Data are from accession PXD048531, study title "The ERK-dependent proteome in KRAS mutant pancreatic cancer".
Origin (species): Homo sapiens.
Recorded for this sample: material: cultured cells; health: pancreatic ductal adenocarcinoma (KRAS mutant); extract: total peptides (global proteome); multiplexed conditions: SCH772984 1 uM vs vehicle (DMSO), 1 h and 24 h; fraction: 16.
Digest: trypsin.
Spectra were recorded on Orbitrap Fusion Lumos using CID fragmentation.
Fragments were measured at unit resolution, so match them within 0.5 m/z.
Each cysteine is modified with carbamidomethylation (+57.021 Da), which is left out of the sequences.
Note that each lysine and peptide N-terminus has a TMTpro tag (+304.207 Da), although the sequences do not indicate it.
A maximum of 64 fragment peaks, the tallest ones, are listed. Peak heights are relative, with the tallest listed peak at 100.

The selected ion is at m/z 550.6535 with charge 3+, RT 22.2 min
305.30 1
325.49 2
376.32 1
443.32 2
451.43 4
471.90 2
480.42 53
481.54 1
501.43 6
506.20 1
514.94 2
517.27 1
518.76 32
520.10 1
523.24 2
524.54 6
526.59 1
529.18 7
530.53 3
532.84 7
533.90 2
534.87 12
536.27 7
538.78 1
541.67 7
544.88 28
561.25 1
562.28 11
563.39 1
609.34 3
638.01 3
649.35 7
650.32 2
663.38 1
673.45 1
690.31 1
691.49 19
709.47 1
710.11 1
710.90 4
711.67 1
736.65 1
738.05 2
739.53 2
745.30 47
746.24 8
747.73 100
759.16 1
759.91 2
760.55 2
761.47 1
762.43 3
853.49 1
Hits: {"AGEEGPRPTK": "98%"}
Formula: C59[13C]14H122N16[15N]4O22
Calculated monoisotopic mass: 1648.9394 Da
Share of listed intensity explained: 26%
Bond coverage: 6 of 9
Order not fixed by the main ion series: G5-R7, P8-T9
Assigned peaks: 451.43 y1; 480.42 y6++; 501.43 b7++; 562.28 b3; 563.39 b3 isotope; 609.34 y8++; 638.01 y9++; 649.35 y3; 650.32 y3 isotope; 691.49 b4